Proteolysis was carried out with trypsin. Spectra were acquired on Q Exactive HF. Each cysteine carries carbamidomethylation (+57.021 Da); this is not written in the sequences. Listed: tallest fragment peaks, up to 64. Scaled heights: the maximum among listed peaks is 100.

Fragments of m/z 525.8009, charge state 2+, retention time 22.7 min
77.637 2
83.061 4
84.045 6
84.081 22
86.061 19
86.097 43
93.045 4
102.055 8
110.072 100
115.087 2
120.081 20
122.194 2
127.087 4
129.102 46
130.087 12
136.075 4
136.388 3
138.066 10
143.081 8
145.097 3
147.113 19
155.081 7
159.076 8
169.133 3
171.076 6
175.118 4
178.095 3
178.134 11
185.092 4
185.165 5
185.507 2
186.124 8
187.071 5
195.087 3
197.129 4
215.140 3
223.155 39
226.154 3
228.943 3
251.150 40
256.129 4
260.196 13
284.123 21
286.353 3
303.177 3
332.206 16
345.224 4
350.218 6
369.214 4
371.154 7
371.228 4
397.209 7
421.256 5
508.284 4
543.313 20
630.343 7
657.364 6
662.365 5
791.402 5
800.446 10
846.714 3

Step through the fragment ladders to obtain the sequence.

For precursor m/z 525.8009 and charge 2+: neutral mass 1049.587 Da.

y ladder from the C-terminus, baseline water + proton = 19.018:
y1 147.113: +128.095 = K
y2 260.196: +113.083 = L/I
y ion 543.313: +283.117 = a gap that could be P + W
y ion 630.343: +87.030 = S
y ion 800.446: +170.103 = a gap that could be A + V, or G + L/I
The whole peptide (MH+) lies 250.15 above the last y ion, matching a gap that could be H + L/I

From the N-terminus, the b series, with one proton (1.007) as its origin:
b2 251.150: +250.143 = a gap that could be H + L/I
b3 350.218: +99.068 = V
b4 421.256: +71.038 = A
b5 508.284: +87.028 = S
b7 662.365: +154.081 = a gap that could be G + P
b8 791.402: +129.037 = E
Going from the last b ion to the whole peptide (MH+ minus water): 241.18 = a gap that could be K + L/I

Reading, N- to C-terminus: {250.143}VAS{154.081}ELK (unresolved stretches are given as masses). I and L are not distinguished.

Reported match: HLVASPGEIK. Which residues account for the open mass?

Gap 250.143 -> HL (250.143)
Gap 154.081 -> PG (154.074)
The peptide's calculated mass is 1049.587 Da.

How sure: very strong
Fragment ions:
ion	m/z
H immonium	110.072
y1-H2O	129.102
L/I immonium	86.097
b2	251.150
a2	223.155
K-NH3 immonium	84.081
PGE internal	284.123
y5	543.313
y1	147.113
b3-H2O	332.206
y2	260.196
y1-NH3	130.087
y8	800.446
E immonium	102.055
AS internal	159.076
PG internal	155.081
PGEI internal	397.209
y6	630.343
SPGE internal	371.154
E-H2O immonium	84.045
b3	350.218
GE internal	187.071
b8	791.402
b7	662.365
b4	421.256
b5	508.284
ASP internal	256.129
PG-CO internal	127.087
y3-H2O	371.228
SP internal	185.092
b6 2+	303.177